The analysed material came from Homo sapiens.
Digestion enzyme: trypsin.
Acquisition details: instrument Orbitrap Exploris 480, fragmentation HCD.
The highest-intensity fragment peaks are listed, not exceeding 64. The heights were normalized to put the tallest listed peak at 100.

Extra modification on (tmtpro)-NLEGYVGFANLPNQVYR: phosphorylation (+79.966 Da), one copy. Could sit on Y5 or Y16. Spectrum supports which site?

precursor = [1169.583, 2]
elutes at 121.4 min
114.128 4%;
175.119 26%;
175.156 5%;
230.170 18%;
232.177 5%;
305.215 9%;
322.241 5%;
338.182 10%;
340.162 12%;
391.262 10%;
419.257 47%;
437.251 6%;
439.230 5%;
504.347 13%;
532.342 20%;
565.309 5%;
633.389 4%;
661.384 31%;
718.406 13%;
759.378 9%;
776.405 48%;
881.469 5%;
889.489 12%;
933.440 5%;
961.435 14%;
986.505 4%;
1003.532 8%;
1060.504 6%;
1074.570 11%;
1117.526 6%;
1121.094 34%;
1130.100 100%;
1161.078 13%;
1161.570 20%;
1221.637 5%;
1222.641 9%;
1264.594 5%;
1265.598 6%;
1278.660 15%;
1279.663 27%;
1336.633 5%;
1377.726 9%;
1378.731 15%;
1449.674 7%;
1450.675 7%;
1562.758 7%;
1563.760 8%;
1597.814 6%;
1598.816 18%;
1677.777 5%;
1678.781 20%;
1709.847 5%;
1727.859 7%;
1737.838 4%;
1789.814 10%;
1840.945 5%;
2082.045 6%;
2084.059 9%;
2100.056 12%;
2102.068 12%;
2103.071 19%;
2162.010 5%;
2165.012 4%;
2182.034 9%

Y5 is the site: (tmtpro)-NLEGY(ph)VGFANLPNQVYR. What is seen for y6+ at 776.405, b5+ at 961.435 and y11+ at 1278.660 fits Y5 and does not fit Y16.

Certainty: 99%
Labelled peaks: 175.12 [y1+], 305.22 [tag ion], 338.18 [y2+], 340.16 [int. PNQ], 391.26 [a1+], 419.26 [b1+], 437.25 [y3+], 439.23 [int. NLPN], 504.35 [a2+], 532.34 [b2+], 565.31 [y4+], 633.39 [a3+], 661.38 [b3+], 718.41 [b4+], 759.38 [y6-NH3+], 776.41 [y6+], 889.49 [y7+], 933.44 [a5+], 961.44 [b5+], 986.51 [y8-NH3+], 1003.53 [y8+], 1060.50 [b6+], 1074.57 [y9+], 1117.53 [b7+], 1161.08 [prec-NH3++], 1161.57 [prec-NH3++ M+1], 1221.64 [y10+], 1264.59 [b8+], 1265.60 [b8+ M+1], 1278.66 [y11+], 1377.73 [y12+], 1378.73 [y12+ M+1], 1449.67 [b10+], 1450.68 [b10+ M+1], 1562.76 [b11+], 1563.76 [b11+ M+1], 1677.78 [y14+]